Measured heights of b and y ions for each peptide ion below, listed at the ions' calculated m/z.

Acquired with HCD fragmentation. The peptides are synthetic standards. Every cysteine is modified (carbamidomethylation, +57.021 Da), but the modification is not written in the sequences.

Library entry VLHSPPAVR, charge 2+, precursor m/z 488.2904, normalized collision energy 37
mz=175.119 height=187 annotation=y1
mz=213.160 height=30 annotation=b2
mz=270.169 height=40 annotation=y5++
mz=274.187 height=14 annotation=y2
mz=313.685 height=3 annotation=y6++
mz=345.224 height=16 annotation=y3
mz=350.219 height=239 annotation=b3
mz=382.214 height=116 annotation=y7++
mz=437.251 height=31 annotation=b4
mz=438.756 height=12 annotation=y8++
mz=442.277 height=124 annotation=y4
mz=539.330 height=1000 annotation=y5
mz=626.362 height=780 annotation=y6
mz=702.393 height=3 annotation=b7
mz=763.421 height=197 annotation=y7
mz=876.505 height=12 annotation=y8

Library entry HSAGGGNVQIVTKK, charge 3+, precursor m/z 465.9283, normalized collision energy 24
mz=147.113 height=70 annotation=y1
mz=225.098 height=129 annotation=b2
mz=234.104 height=17 annotation=b6++
mz=275.208 height=46 annotation=y2
mz=291.125 height=99 annotation=b7++
mz=294.708 height=38 annotation=y5++
mz=296.135 height=20 annotation=b3
mz=340.659 height=307 annotation=b8++
mz=353.157 height=15 annotation=b4
mz=358.737 height=97 annotation=y6++
mz=376.255 height=147 annotation=y3
mz=404.688 height=98 annotation=b9++
mz=408.271 height=127 annotation=y7++
mz=410.178 height=60 annotation=b5
mz=461.230 height=95 annotation=b10++
mz=465.293 height=25 annotation=y8++
mz=467.200 height=140 annotation=b6
mz=475.324 height=423 annotation=y4
mz=493.803 height=10 annotation=y9++
mz=510.765 height=26 annotation=b11++
mz=522.314 height=14 annotation=y10++
mz=550.825 height=77 annotation=y11++
mz=561.289 height=16 annotation=b12++
mz=581.243 height=1000 annotation=b7
mz=586.343 height=282 annotation=y12++
mz=588.408 height=604 annotation=y5
mz=625.336 height=19 annotation=b13++
mz=629.859 height=391 annotation=y13++
mz=680.311 height=250 annotation=b8
mz=716.466 height=454 annotation=y6
mz=808.370 height=174 annotation=b9
mz=815.535 height=41 annotation=y7
mz=921.454 height=29 annotation=b10
mz=986.599 height=4 annotation=y9
mz=1020.522 height=15 annotation=b11
mz=1121.570 height=5 annotation=b12

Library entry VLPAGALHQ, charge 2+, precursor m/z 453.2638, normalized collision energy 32
mz=147.076 height=274 annotation=y1
mz=213.160 height=200 annotation=b2
mz=284.135 height=538 annotation=y2
mz=347.188 height=1000 annotation=y7++
mz=397.219 height=116 annotation=y3
mz=468.257 height=49 annotation=y4
mz=525.278 height=519 annotation=y5
mz=596.315 height=726 annotation=y6
mz=693.368 height=714 annotation=y7

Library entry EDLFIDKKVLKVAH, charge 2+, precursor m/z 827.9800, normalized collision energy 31
mz=156.077 height=1000 annotation=y1
mz=227.114 height=539 annotation=y2
mz=245.077 height=236 annotation=b2
mz=326.182 height=189 annotation=y3
mz=358.161 height=397 annotation=b3
mz=454.277 height=135 annotation=y4
mz=461.813 height=55 annotation=y8++
mz=505.229 height=216 annotation=b4
mz=567.361 height=122 annotation=y5
mz=575.869 height=76 annotation=y10++
mz=618.313 height=55 annotation=b5
mz=649.403 height=136 annotation=y11++
mz=665.392 height=39 annotation=b11++
mz=666.430 height=103 annotation=y6
mz=705.945 height=309 annotation=y12++
mz=714.927 height=56 annotation=b12++
mz=733.340 height=38 annotation=b6
mz=750.445 height=160 annotation=b13++
mz=763.459 height=52 annotation=y13++
mz=794.525 height=138 annotation=y7
mz=922.620 height=133 annotation=y8
mz=989.530 height=64 annotation=b8
mz=1037.647 height=206 annotation=y9
mz=1088.599 height=82 annotation=b9
mz=1150.731 height=124 annotation=y10
mz=1201.683 height=85 annotation=b10
mz=1297.799 height=39 annotation=y11
mz=1329.778 height=33 annotation=b11
mz=1428.846 height=122 annotation=b12
mz=1499.883 height=147 annotation=b13

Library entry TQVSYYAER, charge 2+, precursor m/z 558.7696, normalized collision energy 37
mz=175.119 height=267 annotation=y1
mz=230.114 height=1000 annotation=b2
mz=269.635 height=2 annotation=y4++
mz=304.162 height=41 annotation=y2
mz=329.182 height=56 annotation=b3
mz=351.166 height=7 annotation=y5++
mz=375.199 height=105 annotation=y3
mz=394.682 height=1 annotation=y6++
mz=416.214 height=6 annotation=b4
mz=538.262 height=191 annotation=y4
mz=701.325 height=172 annotation=y5
mz=742.341 height=1 annotation=b6
mz=788.357 height=658 annotation=y6
mz=887.426 height=647 annotation=y7
mz=1015.484 height=11 annotation=y8

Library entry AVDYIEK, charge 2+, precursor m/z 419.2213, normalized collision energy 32
mz=147.113 height=218 annotation=y1
mz=171.113 height=318 annotation=b2
mz=276.155 height=515 annotation=y2
mz=286.140 height=71 annotation=b3
mz=389.239 height=285 annotation=y3
mz=449.203 height=7 annotation=b4
mz=552.303 height=284 annotation=y4
mz=562.287 height=10 annotation=b5
mz=667.330 height=1000 annotation=y5
mz=766.398 height=134 annotation=y6

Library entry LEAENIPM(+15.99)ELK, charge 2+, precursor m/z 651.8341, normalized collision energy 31
mz=147.113 height=42 annotation=y1
mz=243.134 height=557 annotation=b2
mz=260.197 height=41 annotation=y2
mz=314.171 height=144 annotation=b3
mz=317.167 height=11 annotation=y5++
mz=389.239 height=37 annotation=y3
mz=430.731 height=2 annotation=y7++
mz=443.214 height=36 annotation=b4
mz=530.771 height=4 annotation=y9++
mz=536.275 height=32 annotation=y4
mz=557.257 height=69 annotation=b5
mz=595.292 height=2 annotation=y10++
mz=633.328 height=1000 annotation=y5
mz=670.341 height=48 annotation=b6
mz=746.412 height=96 annotation=y6
mz=767.393 height=2 annotation=b7
mz=860.455 height=169 annotation=y7
mz=914.429 height=11 annotation=b8
mz=989.497 height=100 annotation=y8
mz=1060.534 height=293 annotation=y9
mz=1156.555 height=2 annotation=b10
mz=1189.577 height=39 annotation=y10

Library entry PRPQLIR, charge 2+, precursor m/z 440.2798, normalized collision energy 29
mz=175.119 height=497 annotation=y1
mz=254.161 height=415 annotation=b2
mz=296.682 height=38 annotation=b5++
mz=313.703 height=46 annotation=y5++
mz=391.753 height=96 annotation=y6++
mz=479.272 height=46 annotation=b4
mz=592.357 height=175 annotation=b5
mz=626.398 height=1000 annotation=y5
mz=705.441 height=150 annotation=b6

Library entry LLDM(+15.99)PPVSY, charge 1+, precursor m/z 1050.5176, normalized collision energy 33
mz=182.081 height=4 annotation=y1
mz=227.175 height=20 annotation=b2
mz=269.113 height=16 annotation=y2
mz=342.202 height=125 annotation=b3
mz=465.234 height=94 annotation=y4
mz=489.238 height=74 annotation=b4
mz=562.287 height=1000 annotation=y5
mz=586.291 height=18 annotation=b5
mz=683.343 height=6 annotation=b6
mz=709.323 height=18 annotation=y6
mz=782.412 height=25 annotation=b7
mz=869.444 height=14 annotation=b8

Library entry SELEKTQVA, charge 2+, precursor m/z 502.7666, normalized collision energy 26
mz=189.123 height=175 annotation=y2
mz=217.082 height=1000 annotation=b2
mz=317.182 height=16 annotation=y3
mz=330.166 height=127 annotation=b3
mz=394.729 height=143 annotation=y7++
mz=408.709 height=156 annotation=b7++
mz=418.230 height=31 annotation=y4
mz=458.243 height=62 annotation=b8++
mz=459.209 height=70 annotation=b4
mz=546.325 height=167 annotation=y5
mz=587.304 height=33 annotation=b5
mz=675.367 height=335 annotation=y6
mz=688.351 height=39 annotation=b6
mz=788.451 height=689 annotation=y7
mz=816.410 height=460 annotation=b7
mz=915.478 height=52 annotation=b8
mz=917.494 height=7 annotation=y8

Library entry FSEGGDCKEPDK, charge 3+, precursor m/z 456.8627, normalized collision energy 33
mz=147.113 height=600 annotation=y1
mz=235.108 height=219 annotation=b2
mz=262.140 height=189 annotation=y2
mz=359.193 height=1000 annotation=y3
mz=388.684 height=418 annotation=y6++
mz=474.708 height=230 annotation=y8++
mz=488.235 height=140 annotation=y4
mz=503.219 height=539 annotation=y9++
mz=567.740 height=354 annotation=y10++
mz=611.256 height=698 annotation=y11++
mz=616.330 height=137 annotation=y5
mz=776.361 height=161 annotation=y6
mz=948.409 height=86 annotation=y8
mz=1005.431 height=420 annotation=y9

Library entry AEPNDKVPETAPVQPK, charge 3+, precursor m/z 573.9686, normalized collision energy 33
mz=147.113 height=183 annotation=y1
mz=201.087 height=575 annotation=b2
mz=244.166 height=494 annotation=y2
mz=284.676 height=522 annotation=y5++
mz=320.195 height=62 annotation=y6++
mz=328.156 height=54 annotation=b6++
mz=372.224 height=67 annotation=y3
mz=426.217 height=37 annotation=b8++
mz=483.766 height=342 annotation=y9++
mz=568.345 height=984 annotation=y5
mz=639.382 height=162 annotation=y6
mz=711.883 height=199 annotation=y13++
mz=740.430 height=340 annotation=y7
mz=754.373 height=98 annotation=b7
mz=760.409 height=619 annotation=y14++
mz=869.473 height=118 annotation=y8
mz=966.525 height=1000 annotation=y9
mz=1065.594 height=92 annotation=y10

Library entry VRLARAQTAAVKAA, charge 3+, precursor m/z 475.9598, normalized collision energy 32
mz=161.092 height=295 annotation=y2
mz=256.177 height=19 annotation=b2
mz=289.187 height=70 annotation=y3
mz=298.703 height=14 annotation=b5++
mz=334.222 height=7 annotation=b6++
mz=388.255 height=7 annotation=y4
mz=398.251 height=10 annotation=b7++
mz=448.775 height=25 annotation=b8++
mz=484.293 height=76 annotation=b9++
mz=519.812 height=710 annotation=b10++
mz=529.309 height=6 annotation=y11++
mz=569.346 height=1000 annotation=b11++
mz=585.851 height=7 annotation=y12++
mz=596.399 height=5 annotation=b5
mz=633.394 height=753 annotation=b12++
mz=668.912 height=14 annotation=b13++
mz=1038.617 height=15 annotation=b10
mz=1137.685 height=5 annotation=b11